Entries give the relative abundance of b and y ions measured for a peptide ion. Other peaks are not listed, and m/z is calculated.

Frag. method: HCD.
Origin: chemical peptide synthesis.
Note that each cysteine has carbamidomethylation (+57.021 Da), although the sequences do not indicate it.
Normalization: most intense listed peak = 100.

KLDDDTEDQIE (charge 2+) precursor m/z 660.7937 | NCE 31
148.060 45 y1
242.186 3 b2
261.145 36 y2
357.213 7 b3
409.182 4 b7 2+
466.696 11 b8 2+
472.240 8 b4
530.725 4 b9 2+
587.267 11 b5
688.315 12 b6
817.357 33 b7
932.384 24 b8
1060.443 100 b9
1173.527 13 b10

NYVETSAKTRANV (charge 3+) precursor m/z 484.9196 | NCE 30
118.086 1 y1
278.114 18 b2
344.709 2 y6 2+
377.182 9 b3
380.227 2 y7 2+
423.743 10 y8 2+
459.267 2 y4
474.267 37 y9 2+
538.788 100 y10 2+
560.315 12 y5
588.323 96 y11 2+
611.315 2 b11 2+
669.854 16 y12 2+
688.410 9 y6
759.447 5 y7
846.479 7 y8
947.527 6 y9
1076.569 2 y10

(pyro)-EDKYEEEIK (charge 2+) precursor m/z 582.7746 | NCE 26
147.113 89 y1
260.197 100 y2
355.161 9 b3
389.239 12 y3
469.745 24 y7 2+
518.282 18 y4
776.310 18 b6
810.388 51 y6
905.352 57 b7
1018.436 28 b8

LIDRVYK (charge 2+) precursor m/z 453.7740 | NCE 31
147.113 28 y1
227.175 10 b2
249.655 2 b4 2+
283.176 3 y4 2+
299.190 1 b5 2+
310.176 15 y2
340.690 2 y5 2+
342.202 3 b3
397.232 19 y6 2+
409.245 2 y3
498.303 22 b4
565.346 17 y4
597.372 20 b5
680.373 100 y5
760.435 22 b6
793.457 54 y6

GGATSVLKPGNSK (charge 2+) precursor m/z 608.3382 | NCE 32
147.113 5 y1
186.087 14 b3
234.145 6 y2
287.135 13 b4
374.167 14 b5
405.209 3 y4
421.758 5 y8 2+
465.274 11 y9 2+
473.235 7 b6
502.262 100 y5
515.798 23 y10 2+
551.317 9 y11 2+
579.828 5 y12 2+
586.320 3 b7
630.357 36 y6
743.441 72 y7
842.509 29 y8
929.541 31 y9
982.532 3 b11
1030.589 8 y10
1069.564 2 b12

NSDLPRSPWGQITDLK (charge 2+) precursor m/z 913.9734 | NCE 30
147.113 35 y1
202.082 22 b2
260.197 100 y2
317.109 30 b3
375.224 9 y3
430.193 9 b4
476.271 39 y4
589.356 9 y5
619.799 26 b11 2+
676.341 9 b12 2+
683.347 13 b6
699.380 22 y12 2+
755.922 96 y13 2+
770.379 9 b7
774.436 9 y7
784.379 26 b14 2+
856.952 9 y15 2+
1053.511 22 b9
1110.533 9 b10
1144.600 4 y10
1238.591 30 b11
1351.675 30 b12
1397.754 26 y12
1452.723 9 b13
1567.750 87 b14
1680.834 9 b15

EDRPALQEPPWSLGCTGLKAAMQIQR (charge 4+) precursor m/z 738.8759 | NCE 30
175.119 4 y1
401.178 6 b3
405.709 6 b7 2+
416.262 2 y3
470.230 6 b8 2+
473.269 2 y8 2+
518.757 6 b9 2+
544.320 3 y4
558.321 1 y10 2+
567.283 3 b10 2+
569.268 7 b5
639.666 12 y17 3+
672.017 100 y18 3+
675.361 7 y5
682.352 17 b6
688.860 3 y12 2+
717.371 17 y13 2+
746.398 10 y6
773.913 11 y14 2+
810.410 21 b7
817.435 49 y7
903.476 1 y24 3+
910.469 17 y16 2+
939.453 73 b8
945.530 8 y8
958.995 43 y17 2+
1007.522 37 y18 2+
1036.506 3 b9
1058.614 1 y9
1072.043 1 y19 2+
1115.635 3 y10
1216.683 2 y11
1433.735 1 y13

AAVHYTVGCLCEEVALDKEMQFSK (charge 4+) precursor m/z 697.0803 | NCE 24
147.113 1 y1
234.145 2 y2
379.209 2 b4
381.213 3 y3
400.208 2 b8 2+
480.224 10 b9 2+
536.766 7 b10 2+
542.272 4 b5
563.284 3 y9 2+
571.932 16 y14 3+
598.803 9 y10 2+
609.627 13 y15 3+
616.781 2 b11 2+
640.312 3 y5
643.320 12 b6
648.337 9 y11 2+
662.971 7 y16 3+
681.978 6 y17 3+
712.858 17 y12 2+
715.000 2 y18 3+
742.388 12 b7
745.824 1 b13 2+
769.355 4 y6
777.379 45 y13 2+
799.410 15 b8
857.395 100 y14 2+
881.747 2 y22 3+
897.450 3 y7
905.426 2 y23 3+
913.937 43 y15 2+
959.440 25 b9
993.952 7 y16 2+
1012.477 3 y8
1022.463 14 y17 2+
1072.524 11 b10
1125.561 1 y9
1196.598 3 y10
1232.555 1 b11